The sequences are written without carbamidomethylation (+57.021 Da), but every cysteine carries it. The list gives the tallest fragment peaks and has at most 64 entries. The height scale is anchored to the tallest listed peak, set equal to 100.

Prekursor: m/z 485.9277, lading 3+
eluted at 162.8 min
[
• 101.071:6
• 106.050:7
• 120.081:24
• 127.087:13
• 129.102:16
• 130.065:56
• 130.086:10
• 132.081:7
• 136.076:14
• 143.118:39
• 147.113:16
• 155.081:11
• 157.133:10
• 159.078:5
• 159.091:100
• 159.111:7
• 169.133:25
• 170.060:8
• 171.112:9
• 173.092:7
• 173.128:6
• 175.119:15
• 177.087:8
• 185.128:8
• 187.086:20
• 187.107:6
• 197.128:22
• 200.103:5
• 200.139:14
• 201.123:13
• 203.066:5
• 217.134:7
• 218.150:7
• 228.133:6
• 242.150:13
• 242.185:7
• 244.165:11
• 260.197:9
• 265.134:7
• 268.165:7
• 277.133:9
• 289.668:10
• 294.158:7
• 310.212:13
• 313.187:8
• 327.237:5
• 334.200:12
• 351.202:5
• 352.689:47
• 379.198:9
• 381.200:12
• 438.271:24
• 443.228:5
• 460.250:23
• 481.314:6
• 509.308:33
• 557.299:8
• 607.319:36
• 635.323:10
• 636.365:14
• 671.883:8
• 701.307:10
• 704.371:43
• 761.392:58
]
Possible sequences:
- PVLQAWGPFNQAK (99%)
Mods: none | Precursor mass error: -4.0 ppm | Bond coverage: 10 of 12 | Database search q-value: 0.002 | Specificity: one end was not made by the enzyme | Order not shown by the fragments: P1-V2, N10-Q11
Identified fragments: 147.11 (y(1) +K); 218.15 (y(2) +A); 460.25 (y(4) +NQ); 607.32 (y(5) +F); 704.37 (y(6) +P); 352.69 (y(6)(2+)); 761.39 (y(7) +G); 381.20 (y(7)(2+)); 197.13 (b(2) +PV); 310.21 (b(3) +L); 438.27 (b(4) +Q); 509.31 (b(5) +A); 129.10 (y(1)-18); 130.09 (y(1)-17); 200.14 (y(2)-18); 201.12 (y(2)-17); 443.23 (y(4)-17); 169.13 (a(2)); 481.31 (a(5)); 127.09 (int. GP-28); 155.08 (int. GP); 200.10 (int. QA); 242.15 (int. LQ); 313.19 (int. LQA); 101.07 (Imm-Q); 120.08 (Imm-F); 159.09 (Imm-W)

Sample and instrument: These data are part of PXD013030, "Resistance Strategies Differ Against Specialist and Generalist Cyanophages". The sample: organism: Synechococcus; treatment: cyanophage infection. Peptides were generated by digestion with trypsin. MS/MS on Q Exactive, fragmentation by HCD.